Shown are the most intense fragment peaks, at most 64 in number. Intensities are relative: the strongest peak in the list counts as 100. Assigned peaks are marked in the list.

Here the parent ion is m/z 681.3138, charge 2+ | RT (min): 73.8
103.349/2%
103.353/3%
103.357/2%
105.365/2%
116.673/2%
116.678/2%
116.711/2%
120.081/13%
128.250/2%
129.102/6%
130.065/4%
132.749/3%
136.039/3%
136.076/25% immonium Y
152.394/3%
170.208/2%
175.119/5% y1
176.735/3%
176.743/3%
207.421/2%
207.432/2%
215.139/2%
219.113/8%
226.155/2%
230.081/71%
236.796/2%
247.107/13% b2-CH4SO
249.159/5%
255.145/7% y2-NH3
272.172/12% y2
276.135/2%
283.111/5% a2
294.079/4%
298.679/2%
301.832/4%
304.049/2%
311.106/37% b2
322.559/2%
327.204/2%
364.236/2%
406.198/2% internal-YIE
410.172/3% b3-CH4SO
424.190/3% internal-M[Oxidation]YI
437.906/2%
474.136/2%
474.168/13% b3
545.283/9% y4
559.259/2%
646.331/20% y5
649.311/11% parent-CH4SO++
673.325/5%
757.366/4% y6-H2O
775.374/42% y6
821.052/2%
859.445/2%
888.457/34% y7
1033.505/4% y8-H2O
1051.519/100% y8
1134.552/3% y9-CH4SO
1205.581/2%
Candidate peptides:
* YM[Oxidation]YIETSWPR - 99%
Mods: oxidation on M2; Molecular formula: C63H88N14O18S; Bond coverage: 7 of 9; Order not fixed by the main ion series: Y1-M2, S7-W8

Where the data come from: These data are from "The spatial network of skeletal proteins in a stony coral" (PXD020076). Source species: Stylophora pistillata. Sample conditions: material: skeleton (cleaned skeletal powder); treatment: BS3 cross-linking; extract: EDTA-soluble skeletal organic matrix. enzyme=trypsin. Acquisition instrument: Q Exactive HF.